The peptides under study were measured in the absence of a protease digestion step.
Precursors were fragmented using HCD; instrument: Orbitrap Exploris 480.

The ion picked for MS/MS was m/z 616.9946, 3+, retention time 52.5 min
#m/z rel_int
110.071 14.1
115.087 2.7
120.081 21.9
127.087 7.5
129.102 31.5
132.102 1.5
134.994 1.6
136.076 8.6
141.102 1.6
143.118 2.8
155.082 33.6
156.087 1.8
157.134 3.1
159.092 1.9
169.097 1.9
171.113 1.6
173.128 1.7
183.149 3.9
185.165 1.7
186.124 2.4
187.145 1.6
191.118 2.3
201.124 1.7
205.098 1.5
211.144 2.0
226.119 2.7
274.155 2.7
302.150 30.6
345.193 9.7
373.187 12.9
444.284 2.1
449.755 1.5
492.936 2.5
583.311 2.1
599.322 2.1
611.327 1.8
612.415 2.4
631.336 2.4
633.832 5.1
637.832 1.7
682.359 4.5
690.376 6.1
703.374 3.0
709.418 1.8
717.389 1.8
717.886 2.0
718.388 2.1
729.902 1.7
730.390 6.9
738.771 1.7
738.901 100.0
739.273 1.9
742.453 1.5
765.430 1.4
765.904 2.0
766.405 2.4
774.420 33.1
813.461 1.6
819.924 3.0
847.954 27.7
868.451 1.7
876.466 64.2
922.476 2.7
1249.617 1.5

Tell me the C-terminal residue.
It is leucine or isoleucine (L/I).

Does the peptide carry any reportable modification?
No, there is none to report.

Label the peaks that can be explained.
[(132.10, "y1"), (922.48, "y8"), (583.31, "y10++"), (633.83, "y11++"), (690.38, "y12++"), (738.90, "y13++"), (774.42, "y14++"), (847.95, "y15++"), (876.47, "y16++"), (155.08, "b2"), (302.15, "b3"), (373.19, "b4"), (729.90, "y13-H2O++"), (730.39, "y13-NH3++"), (765.90, "y14-NH3++"), (127.09, "a2"), (274.16, "a3"), (345.19, "a4"), (611.33, "parent-NH3+++"), (141.10, "internal AP-CO"), (169.10, "internal AP"), (183.15, "internal PL-CO"), (205.10, "internal GF"), (211.14, "internal PL"), (120.08, "F immonium"), (136.08, "Y immonium"), (156.09, "b2 M+1"), (766.41, "y14-NH3++ M+1")]

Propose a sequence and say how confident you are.
PGFAPLTSRGSQQYRAL (near certain, 99%)

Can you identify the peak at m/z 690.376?
What appears at m/z 690.376 is y12++, namely the last 12 residues (LTSRGSQQYRAL), charge 2+.

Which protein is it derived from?
Tubulin beta-4A chain (TUBB4A, P04350, Homo sapiens), residues 268 to 284; the same sequence is also encoded elsewhere (other genes: 7).

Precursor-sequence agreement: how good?
From the calculated m/z, 616.9954, an error of -1.2 ppm follows.

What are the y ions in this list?
y1, y8, y10, y11, y12, y13, y14, y15 and y16.